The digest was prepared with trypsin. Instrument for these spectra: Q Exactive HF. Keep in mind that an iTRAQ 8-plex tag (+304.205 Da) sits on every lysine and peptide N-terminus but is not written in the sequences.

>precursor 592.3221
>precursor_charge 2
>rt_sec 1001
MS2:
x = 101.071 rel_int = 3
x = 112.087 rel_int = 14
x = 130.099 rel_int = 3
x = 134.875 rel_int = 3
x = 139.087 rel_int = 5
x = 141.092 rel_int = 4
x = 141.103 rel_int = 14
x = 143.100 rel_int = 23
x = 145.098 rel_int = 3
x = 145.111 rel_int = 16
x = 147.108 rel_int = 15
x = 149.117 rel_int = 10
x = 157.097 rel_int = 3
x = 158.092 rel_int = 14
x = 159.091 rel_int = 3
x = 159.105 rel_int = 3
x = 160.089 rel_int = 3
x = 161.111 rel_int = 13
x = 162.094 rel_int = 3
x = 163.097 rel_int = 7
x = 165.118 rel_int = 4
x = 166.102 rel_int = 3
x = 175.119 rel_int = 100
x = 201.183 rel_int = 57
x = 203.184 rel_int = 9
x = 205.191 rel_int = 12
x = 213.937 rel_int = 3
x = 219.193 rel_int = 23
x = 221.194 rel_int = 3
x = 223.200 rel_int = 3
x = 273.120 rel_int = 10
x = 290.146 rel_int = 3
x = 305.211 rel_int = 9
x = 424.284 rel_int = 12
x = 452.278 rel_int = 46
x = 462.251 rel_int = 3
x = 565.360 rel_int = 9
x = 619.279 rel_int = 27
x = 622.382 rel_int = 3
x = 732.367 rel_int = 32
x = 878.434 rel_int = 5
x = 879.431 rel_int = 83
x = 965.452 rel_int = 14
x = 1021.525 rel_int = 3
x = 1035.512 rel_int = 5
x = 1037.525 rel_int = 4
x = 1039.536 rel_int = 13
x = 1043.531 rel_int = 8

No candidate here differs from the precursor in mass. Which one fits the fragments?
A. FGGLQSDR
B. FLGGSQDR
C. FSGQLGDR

Final answer: B, FLGGSQDR.

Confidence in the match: 0.95
Peak identities:
175.119	y1
290.146	y2
619.279	y6
732.367	y7
452.278	b1
565.360	b2
622.382	b3
158.092	y1-NH3
273.120	y2-NH3
424.284	a1
101.071	imm Q
112.087	imm R-NH3
305.211	whole tag